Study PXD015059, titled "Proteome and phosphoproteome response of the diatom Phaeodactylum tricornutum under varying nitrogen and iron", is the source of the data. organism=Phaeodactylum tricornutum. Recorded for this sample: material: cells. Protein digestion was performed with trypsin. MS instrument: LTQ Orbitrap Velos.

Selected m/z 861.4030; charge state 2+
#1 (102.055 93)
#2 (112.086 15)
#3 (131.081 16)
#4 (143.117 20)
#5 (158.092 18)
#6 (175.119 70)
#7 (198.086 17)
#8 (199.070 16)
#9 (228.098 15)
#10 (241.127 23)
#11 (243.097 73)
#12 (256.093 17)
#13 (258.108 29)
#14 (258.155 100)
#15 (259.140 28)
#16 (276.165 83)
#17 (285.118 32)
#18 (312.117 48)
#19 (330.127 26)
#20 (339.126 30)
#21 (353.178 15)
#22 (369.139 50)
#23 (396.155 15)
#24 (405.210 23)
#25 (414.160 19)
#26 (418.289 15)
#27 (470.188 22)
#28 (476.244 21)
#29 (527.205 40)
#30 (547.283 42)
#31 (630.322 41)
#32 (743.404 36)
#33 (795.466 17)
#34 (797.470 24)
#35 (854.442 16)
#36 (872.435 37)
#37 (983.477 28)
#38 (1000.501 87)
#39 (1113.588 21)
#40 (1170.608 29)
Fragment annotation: 175.119 [y(1) +R], 276.165 [y(2) +T], 405.210 [y(3) +E], 476.244 [y(4) +A], 547.283 [y(5) +A], 243.097 [b(2) +(ac)-AE], 330.127 [b(3) +S], 158.092 [y(1)-NH3], 258.155 [y(2)-H2O], 259.140 [y(2)-NH3], 630.322 [y(6)-CH4SO], 743.404 [y(7)-CH4SO], 1000.501 [y(9)-CH4SO], 1113.588 [y(10)-CH4SO], 1170.608 [y(11)-CH4SO], 312.117 [b(3)-H2O], 369.139 [b(4)-H2O], 470.188 [b(5)-H2O], 527.205 [b(6)-H2O], 258.108 [QE internal], 102.055 [immonium E], 112.086 [immonium R-NH3]
Interpretation: (ac)-AESGTGIQELM(ox)AAETR
Confidence in the match: 90%
Modified residues: acetylation on the N-terminus and oxidation on M11; Calculated mass: 1720.7938 Da; Precursor error: -1.4 ppm; Explained intensity: 73%; Cleavages seen: 7 of 15; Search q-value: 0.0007; Organism: Phaeodactylum tricornutum; Observed mass: 1720.791 Da; Order not shown by the fragments: A1-E2, G4-M11